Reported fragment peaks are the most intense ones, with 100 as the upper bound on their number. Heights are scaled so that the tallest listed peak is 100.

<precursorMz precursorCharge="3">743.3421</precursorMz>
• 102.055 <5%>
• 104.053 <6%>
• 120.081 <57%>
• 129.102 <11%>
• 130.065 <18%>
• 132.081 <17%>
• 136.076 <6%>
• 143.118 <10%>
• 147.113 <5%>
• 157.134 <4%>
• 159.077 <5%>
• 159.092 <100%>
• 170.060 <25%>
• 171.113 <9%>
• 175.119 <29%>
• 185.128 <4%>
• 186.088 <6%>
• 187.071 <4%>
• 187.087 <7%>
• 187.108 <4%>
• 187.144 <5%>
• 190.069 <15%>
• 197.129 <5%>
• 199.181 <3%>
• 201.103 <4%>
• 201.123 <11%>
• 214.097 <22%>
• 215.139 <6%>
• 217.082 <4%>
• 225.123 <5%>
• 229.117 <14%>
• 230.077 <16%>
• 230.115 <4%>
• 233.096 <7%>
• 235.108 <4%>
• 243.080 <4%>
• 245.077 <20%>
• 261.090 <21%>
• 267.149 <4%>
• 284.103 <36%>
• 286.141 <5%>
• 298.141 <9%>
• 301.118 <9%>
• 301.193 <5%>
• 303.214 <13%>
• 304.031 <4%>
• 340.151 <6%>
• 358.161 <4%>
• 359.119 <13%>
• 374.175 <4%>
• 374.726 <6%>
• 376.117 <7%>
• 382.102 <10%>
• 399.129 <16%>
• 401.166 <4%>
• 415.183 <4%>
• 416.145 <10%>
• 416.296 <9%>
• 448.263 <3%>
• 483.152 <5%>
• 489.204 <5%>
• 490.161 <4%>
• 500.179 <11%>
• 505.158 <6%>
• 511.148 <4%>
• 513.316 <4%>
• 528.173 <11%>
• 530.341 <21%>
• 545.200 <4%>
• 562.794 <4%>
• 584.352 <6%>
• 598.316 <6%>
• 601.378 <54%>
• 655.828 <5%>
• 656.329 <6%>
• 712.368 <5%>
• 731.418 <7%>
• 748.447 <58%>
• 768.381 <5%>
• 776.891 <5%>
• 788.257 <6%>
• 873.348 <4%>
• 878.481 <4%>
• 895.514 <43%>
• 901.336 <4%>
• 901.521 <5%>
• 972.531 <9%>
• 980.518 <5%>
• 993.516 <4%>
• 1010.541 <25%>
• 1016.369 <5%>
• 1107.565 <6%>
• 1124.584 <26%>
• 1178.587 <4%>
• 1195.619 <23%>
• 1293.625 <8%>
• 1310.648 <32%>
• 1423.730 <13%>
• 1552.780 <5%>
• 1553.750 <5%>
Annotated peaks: 102.055 [imm E]; 104.053 [imm M]; 120.081 [imm F]; 159.077 [internal DA-28]; 159.092 [imm W]; 175.119 [y1]; 186.088 [internal AN]; 187.071 [internal DA]; 201.123 [internal LD-28]; 217.082 [internal DE-28]; 229.117 [internal LD]; 230.077 [internal ND]; 233.096 [internal EM-28]; 243.080 [internal EM-18]; 245.077 [internal DE]; 261.090 [internal EM]; 284.103 [b2-17]; 301.193 [y5^2]; 303.214 [y2]; 340.151 [internal ELD-18]; 358.161 [internal ELD]; 359.119 [internal NDE]; 374.175 [internal MEL]; 374.726 [y6^2]; 376.117 [internal DEM]; 399.129 [b3-17]; 416.296 [y3]; 448.263 [y7^2]; 489.204 [internal MELD]; 490.161 [internal NDEM]; 505.158 [internal DEME]; 513.316 [y4-17]; 528.173 [b4-17]; 530.341 [y4]; 545.200 [b4]; 562.794 [y9^2]; 584.352 [y5-17]; 598.316 [y10^2]; 601.378 [y5]; 655.828 [y11^2]; 656.329 [y11^2 M+1]; 712.368 [y12^2]; 731.418 [y6-17]; 748.447 [y6]; 768.381 [y13-17^2]; 776.891 [y13^2]; 788.257 [b6-17]; 878.481 [y7-17]; 895.514 [y7]; 901.336 [b7-17]; 993.516 [y8-17]; 1010.541 [y8]; 1016.369 [b8-17]; 1107.565 [y9-17]; 1124.584 [y9]; 1178.587 [y10-17]; 1195.619 [y10]; 1293.625 [y11-17]; 1310.648 [y11]; 1423.730 [y12]; 1552.780 [y13]
Possible sequences:
1. WNDEMELDANDFFANIKR - secure, 99%
PTMs: none
Formula: C98H142N26O32S
Matched intensity: 74%
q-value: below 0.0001
Neutral mass: 2227.004 Da

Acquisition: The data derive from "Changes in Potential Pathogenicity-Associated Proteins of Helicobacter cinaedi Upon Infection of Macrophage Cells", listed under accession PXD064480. Taxonomy: Helicobacter cinaedi CCUG 18818 = ATCC BAA-847. The sample: strain: ATCC BAA-847. Proteolysis was carried out with trypsin. Recorded on Q Exactive HF.